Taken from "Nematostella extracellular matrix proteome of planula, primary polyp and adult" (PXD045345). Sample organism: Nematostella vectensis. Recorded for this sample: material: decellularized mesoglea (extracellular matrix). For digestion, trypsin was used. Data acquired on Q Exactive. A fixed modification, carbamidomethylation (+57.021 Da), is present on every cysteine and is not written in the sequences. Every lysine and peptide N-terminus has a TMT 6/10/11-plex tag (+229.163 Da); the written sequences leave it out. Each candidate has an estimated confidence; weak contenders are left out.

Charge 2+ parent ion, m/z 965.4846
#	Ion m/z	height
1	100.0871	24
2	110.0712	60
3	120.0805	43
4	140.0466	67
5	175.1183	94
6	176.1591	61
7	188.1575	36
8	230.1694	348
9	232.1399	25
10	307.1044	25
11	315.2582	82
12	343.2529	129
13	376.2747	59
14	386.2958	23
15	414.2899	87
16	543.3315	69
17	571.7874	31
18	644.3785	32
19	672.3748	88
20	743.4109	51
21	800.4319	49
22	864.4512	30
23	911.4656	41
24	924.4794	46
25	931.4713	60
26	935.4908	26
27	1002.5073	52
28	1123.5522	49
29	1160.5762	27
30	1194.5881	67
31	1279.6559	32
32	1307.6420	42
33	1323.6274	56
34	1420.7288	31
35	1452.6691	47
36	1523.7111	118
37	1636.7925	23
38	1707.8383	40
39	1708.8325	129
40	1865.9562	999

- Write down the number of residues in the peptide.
  Peptide length = 16 residues.

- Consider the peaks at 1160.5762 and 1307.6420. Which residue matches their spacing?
  The gap is 147.0658, which matches phenylalanine (F), residue mass 147.0684.

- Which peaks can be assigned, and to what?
  y1 +R at 175.1183; b1 +L at 343.2529; b2 +A at 414.2899; b3 +E at 543.3315; b4 +E at 672.3748; b5 +A at 743.4109; b6 +G at 800.4319; b7 +M at 931.4713; b8 +A at 1002.5073; b10 +TG at 1160.5762; b11 +F at 1307.6420; b12 +I at 1420.7288; y8-64 at 864.4512; y9-64 at 935.4908; y11-64 at 1123.5522; y12-64 at 1194.5881; y13-64 at 1323.6274; y14-64 at 1452.6691; y15-64 at 1523.7111; a1 at 315.2582; a2 at 386.2958; a4 at 644.3785; a11 at 1279.6559; imm. F at 120.0805; intact tag at 230.1694

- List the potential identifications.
  LAEEAGMATGFITSM(+15.99)R
Confidence: 99%

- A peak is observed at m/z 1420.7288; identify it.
  That's b12 at m/z 1420.7288, in other words the first 12 residues (LAEEAGMATGFI), charge 1+.

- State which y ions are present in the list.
  y1.